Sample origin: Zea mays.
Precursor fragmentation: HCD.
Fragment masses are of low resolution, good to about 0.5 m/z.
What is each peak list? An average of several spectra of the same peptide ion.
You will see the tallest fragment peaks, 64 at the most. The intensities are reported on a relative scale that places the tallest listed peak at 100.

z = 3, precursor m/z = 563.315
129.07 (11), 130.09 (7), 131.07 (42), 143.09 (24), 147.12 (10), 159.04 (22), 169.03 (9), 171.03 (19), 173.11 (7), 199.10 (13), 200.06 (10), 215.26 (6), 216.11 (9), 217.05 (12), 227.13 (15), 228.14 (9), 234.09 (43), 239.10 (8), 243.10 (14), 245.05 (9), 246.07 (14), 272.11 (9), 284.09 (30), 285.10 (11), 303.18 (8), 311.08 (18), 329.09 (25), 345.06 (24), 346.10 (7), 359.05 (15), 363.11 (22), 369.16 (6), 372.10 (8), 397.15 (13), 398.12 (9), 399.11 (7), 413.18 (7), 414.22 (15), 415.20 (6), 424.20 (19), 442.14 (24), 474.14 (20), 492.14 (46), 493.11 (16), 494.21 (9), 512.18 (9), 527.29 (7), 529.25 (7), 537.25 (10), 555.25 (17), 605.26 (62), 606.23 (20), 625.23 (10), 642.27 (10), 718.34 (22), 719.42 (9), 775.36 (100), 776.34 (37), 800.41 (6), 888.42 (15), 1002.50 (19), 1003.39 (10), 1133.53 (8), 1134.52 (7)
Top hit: SAIGILMNLGLIEESK 0.65; alternatively SALGILMNLGLIEESK 0.35
Fragment ions for the first candidate: {"775.36": "y7", "605.26": "y5", "492.14": "y4", "234.09": "y2", "131.07": "a2", "776.34": "y7 iso1", "329.09": "b4", "442.14": "b5", "159.04": "b2", "363.11": "y3", "718.34": "y6", "474.14": "y4-H2O", "606.23": "y5 iso1", "424.20": "b5-H2O", "1002.50": "y9", "311.08": "b4-H2O", "555.25": "b6", "493.11": "y4 iso1", "888.42": "y8", "414.22": "a5", "217.05": "y2-NH3", "129.07": "y1-H2O", "1003.39": "y9 iso1", "147.12": "y1", "537.25": "b6-H2O", "272.11": "b3", "719.42": "y6 iso1", "216.11": "y2-H2O", "1133.53": "y10", "303.18": "y5++", "527.29": "a6", "1134.52": "y10 iso1", "800.41": "b8"}